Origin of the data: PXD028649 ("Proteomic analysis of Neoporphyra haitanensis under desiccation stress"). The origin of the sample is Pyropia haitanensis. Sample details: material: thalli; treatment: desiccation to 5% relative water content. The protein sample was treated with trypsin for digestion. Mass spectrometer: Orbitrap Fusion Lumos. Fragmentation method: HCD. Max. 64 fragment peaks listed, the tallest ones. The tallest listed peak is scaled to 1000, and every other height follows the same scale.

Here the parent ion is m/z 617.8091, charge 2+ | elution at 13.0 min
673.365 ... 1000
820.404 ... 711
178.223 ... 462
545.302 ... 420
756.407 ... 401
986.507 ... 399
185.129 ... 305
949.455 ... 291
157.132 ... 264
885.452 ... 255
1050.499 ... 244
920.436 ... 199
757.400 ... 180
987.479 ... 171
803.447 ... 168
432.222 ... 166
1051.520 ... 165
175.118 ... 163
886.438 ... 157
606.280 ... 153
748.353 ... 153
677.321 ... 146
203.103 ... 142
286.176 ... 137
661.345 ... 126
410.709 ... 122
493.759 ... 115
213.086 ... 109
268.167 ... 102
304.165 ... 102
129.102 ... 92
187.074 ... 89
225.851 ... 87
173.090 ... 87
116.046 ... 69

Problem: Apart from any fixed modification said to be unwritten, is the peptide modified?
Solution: Yes. Mods: oxidation on M5.

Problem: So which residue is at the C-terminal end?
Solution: Arginine (R)

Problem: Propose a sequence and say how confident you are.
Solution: LATEM(+15.99)GALQER - 0.99

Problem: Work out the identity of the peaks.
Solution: a2 157.132 | y1 175.118 | b2 185.129 | b3-H2O 268.167 | b3 286.176 | y2 304.165 | y7^2 410.709 | y3 432.222 | y4 545.302 | y6 673.365 | y7-CH4SO 756.407 | y7 820.404 | y8-CH4SO 885.452 | y8 949.455 | y9 1050.499

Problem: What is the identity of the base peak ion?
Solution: m/z 673.365 = y6; the last 6 residues (GALQER), charge 1+.

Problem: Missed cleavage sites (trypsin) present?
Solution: No, none.

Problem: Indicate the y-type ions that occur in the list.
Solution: y1, y2, y3, y4, y6, y7, y8 and y9.

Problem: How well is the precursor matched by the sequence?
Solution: Taking 617.8084 as the calculated m/z, the error equals +1.1 ppm.